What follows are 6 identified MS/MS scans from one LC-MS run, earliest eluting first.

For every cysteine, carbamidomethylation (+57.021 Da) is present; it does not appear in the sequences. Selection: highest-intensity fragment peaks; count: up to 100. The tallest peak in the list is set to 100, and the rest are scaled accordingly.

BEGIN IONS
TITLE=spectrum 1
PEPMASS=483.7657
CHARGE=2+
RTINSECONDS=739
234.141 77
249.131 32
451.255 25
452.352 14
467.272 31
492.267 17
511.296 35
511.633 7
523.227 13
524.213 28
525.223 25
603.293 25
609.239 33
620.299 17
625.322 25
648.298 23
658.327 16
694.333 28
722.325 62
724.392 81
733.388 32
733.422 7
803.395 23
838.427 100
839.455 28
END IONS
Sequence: KNVDYLSK, 99%
Mods: none; Elemental formula: C43H71N11O14; Calculated mass: 965.5182 Da; Precursor mass error: -1.4 ppm; Residues the ladder does not order: D4-Y5, S7-K8
Labelled peaks: 234.141 (y_2), 620.299 (b_5), 625.322 (y_5), 724.392 (y_6), 733.388 (b_6), 803.395 (b_7-NH3), 838.427 (y_7)

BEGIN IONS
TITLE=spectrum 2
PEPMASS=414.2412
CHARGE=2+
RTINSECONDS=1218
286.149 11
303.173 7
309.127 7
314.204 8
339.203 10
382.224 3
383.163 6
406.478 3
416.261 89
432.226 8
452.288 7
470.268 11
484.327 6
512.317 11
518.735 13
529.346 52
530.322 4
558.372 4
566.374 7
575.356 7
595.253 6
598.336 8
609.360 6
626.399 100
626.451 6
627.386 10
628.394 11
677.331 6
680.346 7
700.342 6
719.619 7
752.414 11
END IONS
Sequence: SNPILQR, 99%
Mods: none; Elemental formula: C35H62N12O11; Calculated mass: 826.4661 Da; Precursor mass error: +2.1 ppm; Residues the ladder does not order: S1-N2, Q6-R7
Labelled peaks: 286.149 (y_2-NH3), 303.173 (y_2), 416.261 (y_3), 452.288 (PILQ internal), 512.317 (y_4-NH3), 529.346 (y_4), 609.360 (y_5-NH3), 626.399 (y_5)

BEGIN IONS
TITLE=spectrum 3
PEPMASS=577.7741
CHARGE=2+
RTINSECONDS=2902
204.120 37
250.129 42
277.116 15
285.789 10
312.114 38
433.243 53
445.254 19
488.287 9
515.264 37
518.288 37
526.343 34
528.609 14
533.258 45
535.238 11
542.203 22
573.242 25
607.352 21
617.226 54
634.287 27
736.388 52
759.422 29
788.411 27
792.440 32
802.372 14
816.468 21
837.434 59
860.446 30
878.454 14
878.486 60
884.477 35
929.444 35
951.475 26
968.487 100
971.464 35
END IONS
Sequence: ADMTEAEFIK, 90%
Mods: none; Elemental formula: C50H79N11O18S; Calculated mass: 1153.5325 Da; Precursor mass error: +1.0 ppm; Protein's organism: Flavobacterium johnsoniae; Residues the ladder does not order: A1-D2, A6-K10
Labelled peaks: 518.288 (y_4-H2O), 533.258 (y_9-H2O^2), 607.352 (y_5), 736.388 (y_6), 837.434 (y_7), 968.487 (y_8)

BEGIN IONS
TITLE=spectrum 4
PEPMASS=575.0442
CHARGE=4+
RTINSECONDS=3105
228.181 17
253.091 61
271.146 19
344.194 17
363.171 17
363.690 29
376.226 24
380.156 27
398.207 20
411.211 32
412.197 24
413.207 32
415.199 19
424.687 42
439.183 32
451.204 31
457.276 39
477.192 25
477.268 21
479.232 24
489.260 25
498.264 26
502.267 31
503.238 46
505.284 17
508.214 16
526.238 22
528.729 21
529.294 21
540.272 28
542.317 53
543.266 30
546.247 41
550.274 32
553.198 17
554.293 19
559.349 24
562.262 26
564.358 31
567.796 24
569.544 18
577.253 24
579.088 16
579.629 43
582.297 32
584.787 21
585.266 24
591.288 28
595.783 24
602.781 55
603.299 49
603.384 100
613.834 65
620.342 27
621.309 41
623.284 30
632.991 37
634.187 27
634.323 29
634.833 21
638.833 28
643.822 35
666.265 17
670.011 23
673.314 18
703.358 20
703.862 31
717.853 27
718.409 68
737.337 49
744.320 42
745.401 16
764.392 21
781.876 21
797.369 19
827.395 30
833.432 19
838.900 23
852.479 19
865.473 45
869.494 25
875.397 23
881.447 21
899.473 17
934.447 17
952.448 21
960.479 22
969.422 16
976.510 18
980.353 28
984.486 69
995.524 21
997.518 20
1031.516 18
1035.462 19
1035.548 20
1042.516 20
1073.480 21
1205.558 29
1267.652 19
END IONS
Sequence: YKHNPNYLSSVEFDTNKLK, 90%
Mods: none; Elemental formula: C104H157N27O32; Calculated mass: 2296.1488 Da; Precursor mass error: -0.5 ppm; Residues the ladder does not order: Y1-N4, P5-L8, V11-E12, T15-K19
Labelled peaks: 344.194 (TNK internal), 411.211 (b_3-H2O), 412.197 (b_3-NH3), 457.276 (TNKL internal), 489.260 (y_8-NH3^2), 526.238 (b_4-NH3), 543.266 (b_4), 550.274 (b_9-H2O^2), 582.297 (y_10-NH3^2), 602.781 (b_10^2), 603.384 (y_5), 623.284 (b_5-NH3), 634.323 (y_11^2), 643.822 (b_11-NH3^2), 718.409 (y_6), 737.337 (b_6-NH3), 781.876 (b_13-NH3^2), 838.900 (b_14-H2O^2), 865.473 (y_7), 976.510 (y_8-H2O), 1267.652 (y_11)

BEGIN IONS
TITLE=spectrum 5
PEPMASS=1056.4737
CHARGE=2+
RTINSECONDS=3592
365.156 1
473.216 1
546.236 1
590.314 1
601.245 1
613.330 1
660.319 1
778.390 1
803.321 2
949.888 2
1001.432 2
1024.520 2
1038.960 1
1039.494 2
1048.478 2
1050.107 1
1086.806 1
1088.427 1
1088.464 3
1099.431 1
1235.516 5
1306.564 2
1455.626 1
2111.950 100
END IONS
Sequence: LTDSEIFAFSQANSEHCR, 90%
Mods: only the fixed ones; Elemental formula: C89H134N26O32S; Calculated mass: 2110.9378 Da; Precursor mass error: -2.4 ppm; Protein's organism: Flavobacterium johnsoniae; Residues the ladder does not order: L1-E5, I6-F7, Q11-S14, E15-R18
Labelled peaks: 546.236 (b_5), 601.245 (y_4), 1001.432 (y_8), 1088.464 (y_9), 1235.516 (y_10), 1306.564 (y_11), 2111.950 (p)

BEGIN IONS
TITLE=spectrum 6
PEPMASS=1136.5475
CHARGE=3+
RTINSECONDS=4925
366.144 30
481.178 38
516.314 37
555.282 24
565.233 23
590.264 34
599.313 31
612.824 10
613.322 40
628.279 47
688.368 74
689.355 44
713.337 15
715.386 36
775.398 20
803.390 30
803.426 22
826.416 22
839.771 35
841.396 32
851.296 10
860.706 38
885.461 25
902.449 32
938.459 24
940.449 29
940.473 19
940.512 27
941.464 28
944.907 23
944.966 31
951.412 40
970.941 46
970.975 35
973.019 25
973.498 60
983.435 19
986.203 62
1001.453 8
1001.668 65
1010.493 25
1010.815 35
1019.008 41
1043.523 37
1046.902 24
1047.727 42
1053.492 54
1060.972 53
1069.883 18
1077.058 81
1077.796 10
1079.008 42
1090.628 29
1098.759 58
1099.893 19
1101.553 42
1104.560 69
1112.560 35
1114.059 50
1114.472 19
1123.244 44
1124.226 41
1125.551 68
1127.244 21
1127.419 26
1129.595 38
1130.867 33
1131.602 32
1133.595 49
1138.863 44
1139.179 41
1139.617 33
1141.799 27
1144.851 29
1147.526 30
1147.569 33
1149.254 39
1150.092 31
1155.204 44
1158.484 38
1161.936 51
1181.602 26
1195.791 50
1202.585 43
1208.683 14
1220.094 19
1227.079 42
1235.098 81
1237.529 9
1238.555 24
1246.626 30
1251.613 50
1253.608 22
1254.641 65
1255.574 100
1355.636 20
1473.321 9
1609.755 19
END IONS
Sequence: AEIDAIVNNPDVPTFENTIVAMDYSGDILDR, 90%
Mods: none; Elemental formula: C148H231N37O53S; Calculated mass: 3406.6239 Da; Precursor mass error: -0.9 ppm; Protein's organism: Flavobacterium johnsoniae; Residues the ladder does not order: A1-I6, V7-N8, P10-V12, P13-V20, A21-M22, G26-D27, I28-R31
Labelled peaks: 516.314 (y_4), 613.322 (b_6), 628.279 (y_11^2), 688.368 (y_6), 775.398 (y_7), 826.416 (b_8), 938.459 (y_8), 940.473 (b_9), 970.941 (y_17-H2O^2), 1053.492 (y_9), 1079.008 (y_19^2), 1130.867 (p-NH3^3), 1237.529 (y_11-H2O), 1238.555 (y_11-NH3), 1251.613 (b_12), 1255.574 (y_11)

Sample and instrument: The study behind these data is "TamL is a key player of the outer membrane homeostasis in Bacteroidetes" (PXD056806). Species sampled: Flavobacterium johnsoniae. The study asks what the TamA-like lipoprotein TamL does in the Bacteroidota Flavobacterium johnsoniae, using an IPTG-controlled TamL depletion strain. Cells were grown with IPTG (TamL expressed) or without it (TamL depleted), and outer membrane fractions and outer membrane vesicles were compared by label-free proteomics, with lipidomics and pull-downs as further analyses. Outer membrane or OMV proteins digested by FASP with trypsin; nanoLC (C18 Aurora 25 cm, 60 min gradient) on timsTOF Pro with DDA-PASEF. For digestion, trypsin was used. The spectra were recorded on timsTOF Pro.